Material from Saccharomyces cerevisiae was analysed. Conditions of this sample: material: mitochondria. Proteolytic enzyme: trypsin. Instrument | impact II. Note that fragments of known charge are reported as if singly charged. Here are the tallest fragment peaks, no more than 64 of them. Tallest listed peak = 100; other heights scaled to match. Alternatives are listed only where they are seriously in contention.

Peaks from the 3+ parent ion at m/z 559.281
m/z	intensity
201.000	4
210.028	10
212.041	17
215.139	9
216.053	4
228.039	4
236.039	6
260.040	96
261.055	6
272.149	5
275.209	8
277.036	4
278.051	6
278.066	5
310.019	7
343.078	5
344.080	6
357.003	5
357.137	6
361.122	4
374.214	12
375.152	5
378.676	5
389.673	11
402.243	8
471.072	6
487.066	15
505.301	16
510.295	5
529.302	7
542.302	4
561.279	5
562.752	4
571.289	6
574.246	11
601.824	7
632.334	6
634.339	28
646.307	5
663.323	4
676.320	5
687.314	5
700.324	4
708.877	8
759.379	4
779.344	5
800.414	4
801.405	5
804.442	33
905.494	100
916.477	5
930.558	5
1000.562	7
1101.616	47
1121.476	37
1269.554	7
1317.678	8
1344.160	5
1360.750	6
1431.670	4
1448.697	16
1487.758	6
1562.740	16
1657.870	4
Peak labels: y(11)(2+) at 601.82, y(6) at 632.33, y(13)-17 at 1431.67, y(13) at 1448.70, y(14) at 1562.74
Putative peptide: INMDLAKEEINGNSK 0.90
Modifications: none
Elemental formula: C69H118N20O26S
Share of listed intensity explained: 7%
Protein's organism: Saccharomyces cerevisiae
Precursor neutral mass: 1674.821 Da